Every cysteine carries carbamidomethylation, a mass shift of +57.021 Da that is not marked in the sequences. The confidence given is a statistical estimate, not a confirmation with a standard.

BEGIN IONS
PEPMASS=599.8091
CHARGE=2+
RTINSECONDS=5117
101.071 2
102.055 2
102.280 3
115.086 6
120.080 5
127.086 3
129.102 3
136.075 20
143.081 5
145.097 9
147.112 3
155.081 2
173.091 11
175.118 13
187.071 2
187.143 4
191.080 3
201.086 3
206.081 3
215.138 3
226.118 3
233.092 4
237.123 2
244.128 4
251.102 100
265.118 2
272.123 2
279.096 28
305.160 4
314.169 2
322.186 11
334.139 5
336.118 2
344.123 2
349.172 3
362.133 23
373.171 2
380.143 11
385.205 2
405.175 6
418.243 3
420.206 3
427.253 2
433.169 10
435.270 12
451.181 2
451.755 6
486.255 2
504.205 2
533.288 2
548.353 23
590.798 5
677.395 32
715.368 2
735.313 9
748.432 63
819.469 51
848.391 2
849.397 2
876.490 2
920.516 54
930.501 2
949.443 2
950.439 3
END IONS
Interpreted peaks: [(175.118, "y1 +R"), (322.186, "y2 +F"), (435.270, "y3 +L"), (548.353, "y4 +I"), (677.395, "y5 +E"), (748.432, "y6 +A"), (819.469, "y7 +A"), (920.516, "y8 +T"), (279.096, "b2 +DY"), (380.143, "b3 +T"), (451.181, "b4 +A"), (305.160, "y2-NH3"), (418.243, "y3-NH3"), (451.755, "y8-H2O^2"), (533.288, "y9-H2O^2"), (362.133, "b3-H2O"), (433.169, "b4-H2O"), (504.205, "b5-H2O"), (251.102, "a2"), (590.798, "precursor-H2O^2"), (145.097, "TA-CO internal"), (155.081, "TA-H2O internal"), (173.091, "TA internal"), (201.086, "AE internal"), (226.118, "TAA-H2O internal"), (237.123, "YT-CO internal"), (244.128, "TAA internal"), (265.118, "YT internal"), (272.123, "AAE internal"), (314.169, "AEI internal"), (373.171, "TAAE internal"), (385.205, "AAEI internal"), (427.253, "AEIL internal"), (102.055, "Imm-E"), (120.080, "Imm-F"), (136.075, "Imm-Y")]
Assignment: DYTAAEILFR
Conf.: near certain
Molecular formula: C55H83N13O17; Theoretical neutral mass: 1197.6030 Da; Share of listed intensity explained: 86%; Bond coverage: 8 of 9
Apparently also in the isolation window: AAGYGVTILTLGEEASDK, 3+, precursor 598.98. Ions: b2 143.081, y1 147.112, y3 349.172, y4 420.206, y7 735.313, y8 848.391, y9 949.443

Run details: Biological source: Marchantia polymorpha. Sample conditions: run type: fraction series; material: thallus with rhizoids; pooled conditions: Tak-1, Tak-2, Mpfer-1, Mpmri-1; extract: strong cation exchange fractionation; fraction: SCX fraction 6. The proteins underwent trypsin digestion. Note that the data were acquired on Q Exactive Plus with HCD fragmentation.